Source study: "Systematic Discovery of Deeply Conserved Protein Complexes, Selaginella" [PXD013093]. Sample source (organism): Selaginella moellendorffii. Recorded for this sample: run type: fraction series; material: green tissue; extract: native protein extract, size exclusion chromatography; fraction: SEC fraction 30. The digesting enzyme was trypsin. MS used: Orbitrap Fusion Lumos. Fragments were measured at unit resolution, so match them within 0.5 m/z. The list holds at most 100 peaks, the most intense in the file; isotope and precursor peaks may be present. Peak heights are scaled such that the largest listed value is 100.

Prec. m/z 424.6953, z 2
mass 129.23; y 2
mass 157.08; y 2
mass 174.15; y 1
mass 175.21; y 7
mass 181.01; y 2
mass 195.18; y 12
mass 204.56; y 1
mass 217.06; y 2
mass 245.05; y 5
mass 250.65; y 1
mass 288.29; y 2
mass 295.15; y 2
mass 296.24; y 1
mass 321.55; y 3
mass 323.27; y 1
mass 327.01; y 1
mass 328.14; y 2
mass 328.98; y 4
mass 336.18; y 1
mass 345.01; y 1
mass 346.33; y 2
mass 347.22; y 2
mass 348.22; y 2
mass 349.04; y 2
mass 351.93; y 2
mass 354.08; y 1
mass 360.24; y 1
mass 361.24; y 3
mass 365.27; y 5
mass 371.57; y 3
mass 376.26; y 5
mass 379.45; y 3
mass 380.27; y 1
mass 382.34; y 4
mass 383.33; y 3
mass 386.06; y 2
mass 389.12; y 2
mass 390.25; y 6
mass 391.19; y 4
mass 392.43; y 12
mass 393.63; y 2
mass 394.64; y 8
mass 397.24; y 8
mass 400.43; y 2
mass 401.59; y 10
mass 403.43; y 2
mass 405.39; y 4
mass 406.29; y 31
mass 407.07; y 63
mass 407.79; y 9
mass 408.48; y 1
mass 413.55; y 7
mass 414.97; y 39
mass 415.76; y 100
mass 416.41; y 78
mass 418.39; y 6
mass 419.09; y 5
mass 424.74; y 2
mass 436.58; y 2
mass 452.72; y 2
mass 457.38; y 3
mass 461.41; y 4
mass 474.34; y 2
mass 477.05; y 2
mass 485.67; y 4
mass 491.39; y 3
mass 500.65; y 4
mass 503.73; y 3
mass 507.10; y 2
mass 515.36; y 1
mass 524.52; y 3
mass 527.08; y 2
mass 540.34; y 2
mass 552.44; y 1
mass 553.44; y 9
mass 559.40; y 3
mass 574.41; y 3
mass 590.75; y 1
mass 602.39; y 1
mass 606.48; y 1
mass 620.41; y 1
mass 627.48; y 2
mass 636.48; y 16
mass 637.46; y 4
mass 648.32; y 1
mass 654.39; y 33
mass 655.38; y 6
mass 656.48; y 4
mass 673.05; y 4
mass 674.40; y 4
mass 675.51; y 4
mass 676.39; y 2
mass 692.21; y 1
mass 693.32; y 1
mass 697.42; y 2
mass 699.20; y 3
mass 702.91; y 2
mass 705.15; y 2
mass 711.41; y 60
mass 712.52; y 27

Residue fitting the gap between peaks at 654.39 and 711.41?
It works out to 57.02, which fits glycine (G) (residue mass 57.02).

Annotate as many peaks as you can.
y1 +R at 175.21, y4 +C[Carbamidomethyl]AF at 553.44, y5 +T at 654.39, y6 +G at 711.41, b2 +HG at 195.18, b6 at 674.40, y3-17 at 376.26, parent-18^2 at 415.76, y5 iso1 at 655.38, y6 iso1 at 712.52

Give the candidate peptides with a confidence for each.
HGTC[Carbamidomethyl]AFR [high, 98%]